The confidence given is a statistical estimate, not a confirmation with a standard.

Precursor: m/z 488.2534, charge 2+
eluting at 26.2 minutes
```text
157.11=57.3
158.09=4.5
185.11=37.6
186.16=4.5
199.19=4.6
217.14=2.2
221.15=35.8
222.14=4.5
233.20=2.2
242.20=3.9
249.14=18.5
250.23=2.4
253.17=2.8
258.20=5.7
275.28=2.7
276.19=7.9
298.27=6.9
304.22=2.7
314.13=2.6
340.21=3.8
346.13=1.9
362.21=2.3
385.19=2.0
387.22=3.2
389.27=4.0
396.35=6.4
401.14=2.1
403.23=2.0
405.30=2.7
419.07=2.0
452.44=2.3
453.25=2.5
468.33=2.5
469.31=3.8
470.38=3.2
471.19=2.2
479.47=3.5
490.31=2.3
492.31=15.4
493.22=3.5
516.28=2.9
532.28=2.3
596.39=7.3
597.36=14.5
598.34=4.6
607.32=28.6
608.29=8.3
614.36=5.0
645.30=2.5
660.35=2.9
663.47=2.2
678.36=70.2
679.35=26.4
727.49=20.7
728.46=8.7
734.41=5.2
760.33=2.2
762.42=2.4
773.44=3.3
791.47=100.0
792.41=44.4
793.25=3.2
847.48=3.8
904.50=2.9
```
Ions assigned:
276.19 → y2 +EK
405.30 → y3 +E
492.31 → y4 +S
607.32 → y5 +D
304.22 → y5(2+)
678.36 → y6 +A
791.47 → y7 +L
904.50 → y8 +L
185.11 → b2 +AL
298.27 → b3 +L
258.20 → y2-H2O
660.35 → y6-H2O
773.44 → y7-H2O
157.11 → a2
493.22 → y4 M+1
608.29 → y5 M+1
679.35 → y6 M+1
792.41 → y7 M+1
Ranking: {"ALLADSEEK": "99%"}
Modifications: none
Chemical formula: C41H70N10O17
Calculated monoisotopic mass: 974.4920 Da
Precursor error: +0.2 ppm
Intensity explained: 65%
Measured neutral mass: 974.492 Da

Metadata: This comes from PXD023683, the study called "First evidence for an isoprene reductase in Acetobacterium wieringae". Sample conditions: organism: enrichment culture (Acetobacterium wieringae and Comamonas sp.); material: cells; medium: H2/bicarbonate minimal medium; treatment: isoprene; time: 10 days. The protease here was trypsin. The instrument was Orbitrap Fusion Lumos, and the fragmentation method was HCD. Expect fragment mass errors of up to 0.5 m/z.